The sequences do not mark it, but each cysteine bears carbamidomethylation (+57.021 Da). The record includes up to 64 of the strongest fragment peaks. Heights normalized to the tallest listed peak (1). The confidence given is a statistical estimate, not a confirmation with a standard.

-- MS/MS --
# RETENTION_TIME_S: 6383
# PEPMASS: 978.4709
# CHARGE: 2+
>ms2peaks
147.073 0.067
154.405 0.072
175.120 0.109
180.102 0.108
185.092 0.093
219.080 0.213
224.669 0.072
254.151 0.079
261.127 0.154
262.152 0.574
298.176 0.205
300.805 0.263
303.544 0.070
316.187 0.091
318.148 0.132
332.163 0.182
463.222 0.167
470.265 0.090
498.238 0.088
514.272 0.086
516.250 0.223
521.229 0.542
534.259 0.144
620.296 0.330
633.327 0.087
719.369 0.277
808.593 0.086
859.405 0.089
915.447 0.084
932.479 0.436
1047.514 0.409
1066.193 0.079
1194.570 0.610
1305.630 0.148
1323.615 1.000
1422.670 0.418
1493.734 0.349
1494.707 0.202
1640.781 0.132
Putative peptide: TTIM(+15.99)AVEFDGGVVVGSDSR - very high, 99%
PTMs: oxidation on M4
Theoretical neutral mass: 1954.9306 Da
From protein: Proteasome subunit beta type-9 (Psmb9, P28077)
Location: 21-39
Taxon: Rattus norvegicus
Precursor neutral mass: 1954.927 Da
Specificity: one end was not made by the enzyme
Order taken from the database: T1-I3, G10-V12, G15-D17
Identified fragments: 175.12 is y1, 185.09 is b2-H2O, 219.08 is internal M(+15.99)A, 261.13 is internal IM(+15.99), 262.15 is y2, 298.18 is b3-H2O, 316.19 is b3, 318.15 is internal M(+15.99)AV, 332.16 is internal IM(+15.99)A, 463.22 is b4, 516.25 is b5-H2O, 521.23 is y5, 534.26 is b5, 620.30 is y6, 633.33 is b6, 719.37 is y7, 915.45 is y10-NH3, 932.48 is y10, 1047.51 is y11, 1194.57 is y12, 1305.63 is y13-H2O, 1323.62 is y13, 1422.67 is y14, 1493.73 is y15, 1640.78 is y16

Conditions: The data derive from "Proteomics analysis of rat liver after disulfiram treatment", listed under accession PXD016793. organism=Rattus norvegicus. Recorded for this sample: strain: Sprague-Dawley; material: liver; treatment: disulfiram; dose: 100 mg/kg body weight; medium: standard diet; time: 12 weeks. For digestion, trypsin was used. The mass spectrometer used was Q Exactive, with HCD as the fragmentation method.